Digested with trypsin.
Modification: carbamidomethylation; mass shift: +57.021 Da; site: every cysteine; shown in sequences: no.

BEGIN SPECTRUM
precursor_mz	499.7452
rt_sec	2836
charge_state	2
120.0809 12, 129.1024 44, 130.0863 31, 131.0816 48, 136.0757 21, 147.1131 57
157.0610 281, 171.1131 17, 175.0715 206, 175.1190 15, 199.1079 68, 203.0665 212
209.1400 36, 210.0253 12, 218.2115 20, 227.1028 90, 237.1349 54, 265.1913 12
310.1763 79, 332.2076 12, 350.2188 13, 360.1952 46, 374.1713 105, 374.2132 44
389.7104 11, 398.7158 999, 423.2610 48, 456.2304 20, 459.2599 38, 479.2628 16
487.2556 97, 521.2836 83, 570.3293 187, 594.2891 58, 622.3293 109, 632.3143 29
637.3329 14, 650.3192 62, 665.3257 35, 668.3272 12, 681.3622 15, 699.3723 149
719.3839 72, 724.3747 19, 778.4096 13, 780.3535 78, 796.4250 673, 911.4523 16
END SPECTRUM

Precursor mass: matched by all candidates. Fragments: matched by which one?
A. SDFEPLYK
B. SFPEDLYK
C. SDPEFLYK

Answer: C

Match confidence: confident, 99%
Ion assignments: 147.11 [y1] | 310.18 [y2] | 423.26 [y3] | 570.33 [y4] | 699.37 [y5] | 796.43 [y6] | 398.72 [y6²⁺] | 911.45 [y7] | 456.23 [y7²⁺] | 203.07 [b2] | 129.10 [y1-H2O] | 130.09 [y1-NH3] | 681.36 [y5-H2O] | 778.41 [y6-H2O] | 389.71 [y6-H2O²⁺] | 175.07 [a2] | 199.11 [PE-CO internal] | 227.10 [PE internal] | 374.17 [PEF internal] | 487.26 [PEFL internal] | 650.32 [PEFLY internal] | 120.08 [immonium F] | 136.08 [immonium Y]
Likely co-fragmented peptide: HVLEDADPTFAQR, 3+, precursor 500.25. Ions: 175.12 [y1] | 237.13 [b2] | 350.22 [b3] | 374.21 [y3] | 479.26 [b4] | 521.28 [y4] | 594.29 [b5] | 622.33 [y5] | 665.33 [b6] | 719.38 [y6] | 780.35 [b7]